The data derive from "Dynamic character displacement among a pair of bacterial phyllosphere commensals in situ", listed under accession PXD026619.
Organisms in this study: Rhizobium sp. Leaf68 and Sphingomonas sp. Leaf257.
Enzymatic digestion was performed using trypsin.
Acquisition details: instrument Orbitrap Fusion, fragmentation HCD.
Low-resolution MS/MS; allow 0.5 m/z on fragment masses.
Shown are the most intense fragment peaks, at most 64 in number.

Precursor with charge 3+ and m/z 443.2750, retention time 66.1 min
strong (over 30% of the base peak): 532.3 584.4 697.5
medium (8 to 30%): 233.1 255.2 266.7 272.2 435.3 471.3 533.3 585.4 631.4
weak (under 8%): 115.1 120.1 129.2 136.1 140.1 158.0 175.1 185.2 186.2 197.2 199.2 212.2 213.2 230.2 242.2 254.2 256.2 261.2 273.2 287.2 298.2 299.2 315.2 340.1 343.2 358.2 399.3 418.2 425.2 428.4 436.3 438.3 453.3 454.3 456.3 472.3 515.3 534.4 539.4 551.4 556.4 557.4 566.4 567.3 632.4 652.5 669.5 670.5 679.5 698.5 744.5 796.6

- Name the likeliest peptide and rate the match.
  KGTAILIVPYPR - 0.99

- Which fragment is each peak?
  y1 175.1, y2 272.2, y3 435.3, y4 532.3, y4^2 266.7, y5 631.4, y6 744.5, b4 358.2, b5 471.3, b6 584.4, b7 697.5, y2-NH3 255.2, y3-NH3 418.2, y4-NH3 515.3, b5-H2O 453.3, b6-H2O 566.4, b7-H2O 679.5, y3 13C 436.3, b5-H2O 13C 454.3, b5 13C 472.3, y4 13C 533.3, b6-H2O 13C 567.3, b6 13C 585.4, y5 13C 632.4, b7 13C 698.5

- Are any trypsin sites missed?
  The enzyme failed to cut after K1, giving a count of 1.

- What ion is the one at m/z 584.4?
  The ion at m/z 584.4 is b6, corresponding to the first 6 residues (KGTAIL), charge 1+.

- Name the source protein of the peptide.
  DEAD/DEAH box helicase (SB4_13050, A0A147IQW3, Sphingomonas sanguinis), residues 340 to 351; the same sequence is also encoded elsewhere (other genes: 3).